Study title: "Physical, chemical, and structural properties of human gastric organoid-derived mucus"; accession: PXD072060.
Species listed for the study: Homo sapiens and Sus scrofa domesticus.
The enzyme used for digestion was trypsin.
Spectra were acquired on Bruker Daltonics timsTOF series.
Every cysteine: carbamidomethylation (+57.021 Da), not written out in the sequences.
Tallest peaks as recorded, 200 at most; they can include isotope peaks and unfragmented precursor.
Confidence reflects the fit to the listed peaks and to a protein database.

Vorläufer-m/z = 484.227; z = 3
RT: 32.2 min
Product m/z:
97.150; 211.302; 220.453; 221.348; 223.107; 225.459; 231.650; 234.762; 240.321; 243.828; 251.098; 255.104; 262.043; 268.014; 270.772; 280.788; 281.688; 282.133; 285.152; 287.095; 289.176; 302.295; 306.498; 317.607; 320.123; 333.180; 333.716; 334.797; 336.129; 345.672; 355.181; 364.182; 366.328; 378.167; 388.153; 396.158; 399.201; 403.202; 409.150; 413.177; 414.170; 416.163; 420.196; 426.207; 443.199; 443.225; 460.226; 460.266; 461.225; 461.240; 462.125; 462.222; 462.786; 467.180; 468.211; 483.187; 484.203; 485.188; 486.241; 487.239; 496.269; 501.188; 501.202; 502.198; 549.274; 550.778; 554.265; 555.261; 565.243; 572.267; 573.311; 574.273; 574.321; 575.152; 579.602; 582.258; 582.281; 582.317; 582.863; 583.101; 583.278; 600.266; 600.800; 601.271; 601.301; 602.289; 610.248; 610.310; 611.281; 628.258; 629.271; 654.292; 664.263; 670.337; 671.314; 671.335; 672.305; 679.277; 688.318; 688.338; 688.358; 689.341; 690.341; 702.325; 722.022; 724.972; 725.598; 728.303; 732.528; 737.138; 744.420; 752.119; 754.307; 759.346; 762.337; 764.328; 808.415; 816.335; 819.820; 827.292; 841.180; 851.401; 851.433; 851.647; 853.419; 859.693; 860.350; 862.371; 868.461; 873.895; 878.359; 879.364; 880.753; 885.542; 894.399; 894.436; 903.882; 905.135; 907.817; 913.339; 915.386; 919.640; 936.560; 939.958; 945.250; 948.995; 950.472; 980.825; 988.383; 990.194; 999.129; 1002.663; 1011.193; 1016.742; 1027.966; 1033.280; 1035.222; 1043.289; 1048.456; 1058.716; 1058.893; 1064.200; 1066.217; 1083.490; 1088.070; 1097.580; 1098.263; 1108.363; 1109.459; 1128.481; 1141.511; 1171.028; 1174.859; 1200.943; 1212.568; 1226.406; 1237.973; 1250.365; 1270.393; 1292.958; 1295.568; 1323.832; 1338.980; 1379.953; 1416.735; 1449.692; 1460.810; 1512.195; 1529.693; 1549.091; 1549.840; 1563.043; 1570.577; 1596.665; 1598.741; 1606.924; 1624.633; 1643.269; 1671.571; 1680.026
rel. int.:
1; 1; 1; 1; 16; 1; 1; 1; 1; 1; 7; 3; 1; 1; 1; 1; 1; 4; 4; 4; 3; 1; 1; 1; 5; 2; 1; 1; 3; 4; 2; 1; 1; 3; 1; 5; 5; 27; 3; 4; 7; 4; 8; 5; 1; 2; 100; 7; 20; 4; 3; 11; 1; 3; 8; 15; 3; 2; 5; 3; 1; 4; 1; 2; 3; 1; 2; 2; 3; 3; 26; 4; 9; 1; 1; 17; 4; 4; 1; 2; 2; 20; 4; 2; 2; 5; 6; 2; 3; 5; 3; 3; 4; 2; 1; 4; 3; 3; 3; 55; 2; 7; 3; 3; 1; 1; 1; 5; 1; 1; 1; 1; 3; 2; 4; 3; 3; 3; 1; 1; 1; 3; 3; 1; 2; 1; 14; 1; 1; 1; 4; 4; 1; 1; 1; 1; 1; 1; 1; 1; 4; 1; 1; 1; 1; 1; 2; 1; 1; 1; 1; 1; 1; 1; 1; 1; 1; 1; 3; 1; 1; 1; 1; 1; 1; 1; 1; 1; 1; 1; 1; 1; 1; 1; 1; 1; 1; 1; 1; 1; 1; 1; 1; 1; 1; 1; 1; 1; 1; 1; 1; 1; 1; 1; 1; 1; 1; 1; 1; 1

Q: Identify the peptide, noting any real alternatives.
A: SYYSVYDLGNNR (confident)

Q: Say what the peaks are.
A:
- 460.23: y4+
- 688.34: y6+
- 403.20: y3+
- 573.31: y5+
- 600.27: b5+
- 461.23: y4+ iso1
- 582.26: b5-H2O+
- 223.11: a2+
- 860.35: b7-H2O+
- 414.17: b3+
- 689.34: y6+ iso1
- 399.20: LGNN internal
- 396.16: b3-H2O+
- 426.21: y7++
- 878.36: b7+
- 879.36: b7+ iso1
- 1048.46: b9+
- 378.17: VYD internal
- 851.40: y7+
- 690.34: y6+ iso2
- 670.34: y6-H2O+
- 950.47: y8+
- 601.27: b5+ iso1
- 443.20: y4-NH3+
- 501.20: b4+
- 671.31: y6-NH3+

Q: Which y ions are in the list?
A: y3, y4, y5, y6, y7 and y8.